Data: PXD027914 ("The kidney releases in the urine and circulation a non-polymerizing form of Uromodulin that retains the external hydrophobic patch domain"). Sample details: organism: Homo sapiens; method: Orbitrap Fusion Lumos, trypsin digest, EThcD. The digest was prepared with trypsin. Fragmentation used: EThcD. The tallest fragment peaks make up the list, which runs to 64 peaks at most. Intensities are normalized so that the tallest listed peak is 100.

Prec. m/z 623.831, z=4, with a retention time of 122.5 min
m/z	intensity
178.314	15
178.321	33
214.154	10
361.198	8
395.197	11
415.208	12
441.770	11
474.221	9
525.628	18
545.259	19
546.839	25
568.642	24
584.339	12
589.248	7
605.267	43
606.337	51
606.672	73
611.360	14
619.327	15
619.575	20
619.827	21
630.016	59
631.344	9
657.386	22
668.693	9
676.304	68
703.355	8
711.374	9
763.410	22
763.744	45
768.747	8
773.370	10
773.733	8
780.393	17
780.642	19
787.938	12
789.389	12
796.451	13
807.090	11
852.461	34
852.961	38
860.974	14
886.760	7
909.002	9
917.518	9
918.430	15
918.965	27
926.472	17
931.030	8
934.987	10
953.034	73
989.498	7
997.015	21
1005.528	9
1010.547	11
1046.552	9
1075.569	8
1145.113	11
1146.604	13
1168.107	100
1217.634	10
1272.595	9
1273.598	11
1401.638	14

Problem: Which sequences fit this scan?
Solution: GMVPVRKPIPEELQELADEWR
Assignment confidence: 99%

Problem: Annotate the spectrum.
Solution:
y2	361.20
y6++	395.20
c8++	441.77
z3	474.22
b14+++	525.63
c10++	546.84
b15+++	568.64
z4	589.25
y4	605.27
b16+++	606.34
b16+++ iso1	606.67
c11++	611.36
prec-H2O++++	619.33
prec-NH3++++	619.58
prec-NH3++++ iso1	619.83
b17+++	630.02
c6	657.39
y5	676.30
b19+++	711.37
z19+++	763.41
z19+++ iso1	763.74
y19+++	768.75
z6	773.37
b14++	787.94
y6	789.39
c14++	796.45
z20+++	807.09
b15++	852.46
b15++ iso1	852.96
c15++	860.97
b16++	909.00
c16++	917.52
y7	918.43
z15++	918.97
c17++	953.03
z16++	997.02
c18++	1010.55
z17++	1046.55
c20++	1168.11
z10	1272.60
z10+H	1273.60
z11	1401.64

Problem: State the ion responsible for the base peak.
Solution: The m/z 1168.107 peak is c20++, meaning the first 20 residues (GMVPVRKPIPEELQELADEW), charge 2+.

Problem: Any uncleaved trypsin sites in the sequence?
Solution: Missed after R6; count 1.

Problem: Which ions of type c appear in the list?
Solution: c6, c8, c10, c11, c14, c15, c16, c17, c18 and c20.